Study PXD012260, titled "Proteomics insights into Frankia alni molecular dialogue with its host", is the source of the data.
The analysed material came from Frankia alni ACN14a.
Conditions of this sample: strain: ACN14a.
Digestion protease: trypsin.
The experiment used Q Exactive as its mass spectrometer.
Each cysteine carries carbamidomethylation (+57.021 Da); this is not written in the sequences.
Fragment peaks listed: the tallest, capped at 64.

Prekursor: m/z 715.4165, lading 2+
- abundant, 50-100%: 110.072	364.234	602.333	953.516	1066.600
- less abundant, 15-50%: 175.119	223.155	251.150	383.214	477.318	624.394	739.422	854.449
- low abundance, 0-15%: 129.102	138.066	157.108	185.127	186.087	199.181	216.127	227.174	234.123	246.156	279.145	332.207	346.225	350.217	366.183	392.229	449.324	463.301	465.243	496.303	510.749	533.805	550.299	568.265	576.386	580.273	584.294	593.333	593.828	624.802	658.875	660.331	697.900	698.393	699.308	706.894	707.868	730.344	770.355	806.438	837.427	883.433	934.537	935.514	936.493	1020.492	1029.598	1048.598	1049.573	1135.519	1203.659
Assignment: LLHLVDDKIHAR [99%]
PTMs: none; Elemental formula: C64H108N20O17; Calculated mass: 1428.8201 Da; Precursor mass error: -1.2 ppm; Share of listed intensity explained: 83%; Cleavages seen: 11 of 11; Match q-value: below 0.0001; Source protein: DNA-directed RNA polymerase subunit beta (rpoB, Q0RRT0); Organism: Frankia alni; Measured neutral mass: 1428.818 Da; Order not shown by the fragments: none
Fragment ions:
| m/z | ion |
|---|---|
| 364.234 | b3 |
| 602.333 | y10^2 |
| 953.516 | y8 |
| 110.072 | imm. H |
| 1066.600 | y9 |
| 251.150 | int(LH) |
| 854.449 | y7 |
| 624.394 | y5 |
| 223.155 | int(LH-28) |
| 739.422 | y6 |
| 175.119 | y1 |
| 477.318 | b4 |
| 383.214 | y3 |
| 346.225 | b3-18 |
| 658.875 | y11^2 |
| 246.156 | y2 |
| 199.181 | a2 |
| 1203.659 | y10 |
| 533.805 | y9^2 |
| 593.333 | y10-18^2 |
| 449.324 | a4 |
| 576.386 | b5 |
| 496.303 | y4 |
| 350.217 | int(HLV) |
| 465.243 | int(HLVD) |
| 936.493 | y8-17 |
| 934.537 | b8 |
| 806.438 | b7 |
| 935.514 | y8-18 |
| 1048.598 | y9-18 |
| 227.174 | b2 |
| 463.301 | int(LHLV) |
| 837.427 | y7-17 |
| 1049.573 | y9-17 |
| 157.108 | y1-18 |